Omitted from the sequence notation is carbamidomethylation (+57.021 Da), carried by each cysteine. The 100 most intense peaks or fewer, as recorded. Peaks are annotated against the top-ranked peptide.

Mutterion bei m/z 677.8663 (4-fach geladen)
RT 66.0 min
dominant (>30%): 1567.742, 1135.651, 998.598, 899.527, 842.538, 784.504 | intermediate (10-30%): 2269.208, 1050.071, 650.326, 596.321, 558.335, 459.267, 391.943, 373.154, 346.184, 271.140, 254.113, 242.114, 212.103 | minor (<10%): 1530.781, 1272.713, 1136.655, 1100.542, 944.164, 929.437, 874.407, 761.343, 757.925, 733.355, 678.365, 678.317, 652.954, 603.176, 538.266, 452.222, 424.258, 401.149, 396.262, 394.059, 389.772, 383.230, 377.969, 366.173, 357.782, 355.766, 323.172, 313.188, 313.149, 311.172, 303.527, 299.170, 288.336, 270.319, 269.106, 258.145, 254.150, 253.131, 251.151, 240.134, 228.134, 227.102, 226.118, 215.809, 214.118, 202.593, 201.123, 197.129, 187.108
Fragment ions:
- y3, 346.184
- y4, 459.267
- y5, 558.335
- y7, 784.504
- y8, 899.527
- y9, 998.598
- y10, 1135.651
- y11, 1272.713
- b3, 271.140
- b3-H2O, 253.131
- b3-NH3, 254.113
- b8-H2O, 650.326
- int GVG, 214.118
- int SPG, 242.114
- int PGV, 254.150
- int VQA, 299.170
- int PGVG, 311.172
- int PGVGI, 424.258
- y10 13C, 1136.655
Putative IDs: {"NGVSPGVGIVQAVEEHHVDLIVIGNR": "very likely"}
Theoretical neutral mass: 2707.4406 Da | Matched intensity: 42% | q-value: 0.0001 | From protein: Usp domain-containing protein (A0A5K4FGW4) | Location: 100-125 | Precursor neutral mass: 2707.436 Da

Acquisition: The sample derives from Schistosoma mansoni. The sample was digested using trypsin.